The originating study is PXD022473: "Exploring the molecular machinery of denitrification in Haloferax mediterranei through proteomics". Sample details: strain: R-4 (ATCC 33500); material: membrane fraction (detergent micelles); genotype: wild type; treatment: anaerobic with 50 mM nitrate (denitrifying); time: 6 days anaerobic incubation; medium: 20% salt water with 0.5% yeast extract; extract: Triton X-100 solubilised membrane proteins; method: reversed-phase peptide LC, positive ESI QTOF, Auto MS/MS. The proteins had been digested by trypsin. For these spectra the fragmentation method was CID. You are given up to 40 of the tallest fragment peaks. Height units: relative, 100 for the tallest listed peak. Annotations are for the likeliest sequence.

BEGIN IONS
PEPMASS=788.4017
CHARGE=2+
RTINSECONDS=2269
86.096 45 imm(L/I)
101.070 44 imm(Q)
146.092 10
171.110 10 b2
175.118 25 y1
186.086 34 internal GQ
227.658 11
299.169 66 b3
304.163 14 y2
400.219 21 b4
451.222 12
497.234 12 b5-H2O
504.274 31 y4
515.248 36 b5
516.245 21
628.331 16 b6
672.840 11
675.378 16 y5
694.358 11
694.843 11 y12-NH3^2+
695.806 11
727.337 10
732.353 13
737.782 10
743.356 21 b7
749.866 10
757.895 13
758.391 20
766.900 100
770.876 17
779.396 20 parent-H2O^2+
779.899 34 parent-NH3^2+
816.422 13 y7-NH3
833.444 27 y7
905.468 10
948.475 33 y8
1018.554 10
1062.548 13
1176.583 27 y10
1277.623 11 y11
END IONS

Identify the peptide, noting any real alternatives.
IGQTDLDGTK(+43.01)TVER - 90%

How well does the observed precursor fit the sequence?
The m/z calculates to 788.4023, so the error is -0.7 ppm.

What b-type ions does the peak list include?
b2, b3, b4, b5, b6 and b7.

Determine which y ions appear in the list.
y1, y2, y4, y5, y7, y8, y10 and y11.

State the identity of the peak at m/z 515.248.
The annotation at m/z 515.248 is b5, which stands for the first 5 residues (IGQTD), charge 1+.